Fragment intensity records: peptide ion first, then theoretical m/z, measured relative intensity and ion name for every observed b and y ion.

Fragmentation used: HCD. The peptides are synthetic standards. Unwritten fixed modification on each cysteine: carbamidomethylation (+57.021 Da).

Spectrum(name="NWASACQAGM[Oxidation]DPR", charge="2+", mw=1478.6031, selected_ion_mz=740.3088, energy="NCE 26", peaks=[(175.12, 1, "y1"), (272.17, 100, "y2"), (301.13, 73, "b2"), (372.17, 51, "b3"), (387.20, 6, "y3"), (459.20, 9, "b4"), (475.69, 2, "y8++"), (511.21, 1, "y9++"), (530.24, 2, "b5"), (534.23, 3, "y4"), (554.73, 2, "y10++"), (590.25, 8, "y11++"), (591.26, 28, "y5"), (662.29, 23, "y6"), (683.29, 9, "y12++"), (690.27, 3, "b6"), (790.35, 20, "y7"), (818.33, 3, "b7"), (889.36, 6, "b8"), (950.38, 40, "y8"), (1021.42, 30, "y9"), (1093.42, 2, "b10"), (1108.45, 77, "y10"), (1179.49, 65, "y11"), (1208.45, 9, "b11")])

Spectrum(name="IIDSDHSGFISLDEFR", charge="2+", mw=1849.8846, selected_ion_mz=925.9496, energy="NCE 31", peaks=[(175.12, 19, "y1"), (227.18, 18, "b2"), (322.19, 42, "y2"), (342.20, 12, "b3"), (429.23, 2, "b4"), (451.23, 45, "y3"), (542.28, 2, "y9++"), (544.26, 10, "b5"), (566.26, 17, "y4"), (654.32, 56, "y11++"), (679.34, 11, "y5"), (681.32, 36, "b6"), (711.84, 8, "y12++"), (755.35, 33, "y13++"), (766.37, 62, "y6"), (768.35, 23, "b7"), (812.87, 56, "y14++"), (825.37, 10, "b8"), (869.41, 29, "y15++"), (879.46, 42, "y7"), (972.44, 23, "b9"), (1026.53, 21, "y8"), (1083.55, 84, "y9"), (1085.53, 16, "b10"), (1170.58, 100, "y10"), (1172.56, 3, "b11"), (1307.64, 30, "y11"), (1400.67, 9, "b13"), (1422.66, 8, "y12"), (1509.70, 6, "y13"), (1529.71, 5, "b14"), (1624.72, 12, "y14")])

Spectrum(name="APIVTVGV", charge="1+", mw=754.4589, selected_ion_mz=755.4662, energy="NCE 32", peaks=[(169.10, 30, "b2"), (175.11, 5, "y2"), (274.18, 13, "y3"), (282.18, 100, "b3"), (375.22, 6, "y4"), (381.25, 56, "b4"), (474.29, 6, "y5"), (482.30, 42, "b5"), (581.37, 11, "b6"), (638.39, 7, "b7")])

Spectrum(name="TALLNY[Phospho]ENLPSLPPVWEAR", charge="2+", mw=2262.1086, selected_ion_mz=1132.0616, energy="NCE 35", peaks=[(173.09, 9, "b2"), (175.12, 6, "y1"), (246.16, 9, "y2"), (286.18, 14, "b3"), (375.20, 3, "y3"), (561.28, 7, "y4"), (756.33, 2, "b6"), (757.40, 6, "y6"), (854.45, 85, "y7"), (885.38, 1, "b7"), (967.54, 5, "y8"), (1054.57, 6, "y9"), (1112.50, 2, "b9"), (1151.62, 100, "y10"), (1264.70, 8, "y11"), (1378.75, 8, "y12"), (1507.79, 6, "y13")])

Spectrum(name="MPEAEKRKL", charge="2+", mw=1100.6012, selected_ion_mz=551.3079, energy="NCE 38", peaks=[(229.10, 6, "b2"), (358.14, 16, "b3"), (372.74, 7, "y6++"), (416.30, 6, "y3"), (437.26, 15, "y7++"), (485.79, 100, "y8++"), (544.39, 49, "y4"), (673.44, 31, "y5"), (744.47, 92, "y6"), (873.52, 91, "y7"), (970.57, 80, "y8")])

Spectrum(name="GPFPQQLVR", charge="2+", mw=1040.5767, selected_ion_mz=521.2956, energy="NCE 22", peaks=[(155.08, 30, "b2"), (175.12, 6, "y1"), (274.19, 3, "y2"), (302.15, 40, "b3"), (370.72, 49, "y6++"), (387.27, 3, "y3"), (399.20, 1, "b4"), (444.26, 32, "y7++"), (492.78, 4, "y8++"), (515.33, 4, "y4"), (527.26, 2, "b5"), (643.39, 4, "y5"), (740.44, 100, "y6"), (768.40, 2, "b7"), (867.47, 3, "b8"), (887.51, 14, "y7")])

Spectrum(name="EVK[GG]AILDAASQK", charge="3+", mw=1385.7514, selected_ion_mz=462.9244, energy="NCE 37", peaks=[(138.09, 3, "y2++"), (147.11, 55, "y1"), (229.12, 27, "b2"), (275.17, 20, "y2"), (362.20, 64, "y3"), (433.24, 51, "y4"), (471.26, 12, "b3"), (477.77, 3, "b8++"), (504.28, 52, "y5"), (542.29, 10, "b4"), (619.30, 100, "y6"), (655.38, 11, "b5"), (732.39, 29, "y7"), (845.47, 5, "y8"), (916.51, 3, "y9")])

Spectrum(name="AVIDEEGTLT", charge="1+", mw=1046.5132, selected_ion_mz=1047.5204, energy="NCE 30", peaks=[(171.11, 95, "b2"), (233.15, 21, "y2"), (284.20, 66, "b3"), (399.22, 86, "b4"), (528.27, 100, "b5"), (657.31, 64, "b6"), (714.33, 32, "b7"), (815.38, 47, "b8"), (928.46, 16, "b9")])

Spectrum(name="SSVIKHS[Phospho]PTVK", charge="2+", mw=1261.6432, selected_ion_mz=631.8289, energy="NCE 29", peaks=[(147.11, 30, "y1"), (175.07, 16, "b2"), (246.18, 21, "y2"), (274.14, 63, "b3"), (387.22, 31, "b4"), (438.72, 12, "y7++"), (444.28, 100, "y4"), (495.26, 26, "y8++"), (544.80, 39, "y9++"), (558.78, 14, "b10++"), (611.28, 12, "y5"), (748.34, 47, "y6"), (819.38, 11, "b7"), (876.43, 50, "y7"), (989.52, 22, "y8"), (1116.54, 21, "b10")])

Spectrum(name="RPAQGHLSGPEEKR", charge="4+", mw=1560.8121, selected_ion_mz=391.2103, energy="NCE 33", peaks=[(175.12, 47, "y1"), (216.63, 7, "y3++"), (254.16, 11, "b2"), (302.16, 3, "b9+++"), (303.21, 43, "y2"), (324.17, 67, "b6++"), (325.20, 14, "b3"), (329.68, 32, "y5++"), (351.52, 8, "y9+++"), (358.19, 17, "y6++"), (380.71, 15, "b7++"), (401.71, 25, "y7++"), (424.23, 13, "b8++"), (432.26, 42, "y3"), (452.74, 100, "b9++"), (458.25, 8, "y8++"), (463.24, 3, "b13+++"), (501.27, 6, "b10++"), (510.28, 42, "b5"), (555.29, 3, "y10++"), (561.30, 30, "y4"), (565.79, 5, "b11++"), (630.31, 5, "b12++"), (647.34, 40, "b6"), (658.35, 11, "y5"), (715.37, 16, "y6"), (760.42, 2, "b7"), (802.41, 26, "y7"), (847.45, 3, "b8"), (904.47, 3, "b9"), (915.49, 7, "y8")])

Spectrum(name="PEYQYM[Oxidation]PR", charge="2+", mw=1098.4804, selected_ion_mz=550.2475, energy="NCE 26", peaks=[(227.10, 77, "b2"), (272.17, 12, "y2"), (390.17, 15, "b3"), (419.21, 10, "y3"), (437.20, 6, "y6++"), (582.27, 33, "y4"), (681.29, 3, "b5"), (710.33, 28, "y5"), (828.32, 4, "b6"), (873.39, 100, "y6"), (1002.43, 36, "y7")])

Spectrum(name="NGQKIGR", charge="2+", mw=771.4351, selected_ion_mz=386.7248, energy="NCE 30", peaks=[(172.07, 24, "b2"), (175.12, 25, "y1"), (232.14, 58, "y2"), (237.16, 10, "y4++"), (300.13, 15, "b3"), (301.19, 7, "y5++"), (329.70, 67, "y6++"), (345.22, 93, "y3"), (473.32, 100, "y4"), (601.38, 24, "y5"), (658.40, 23, "y6")])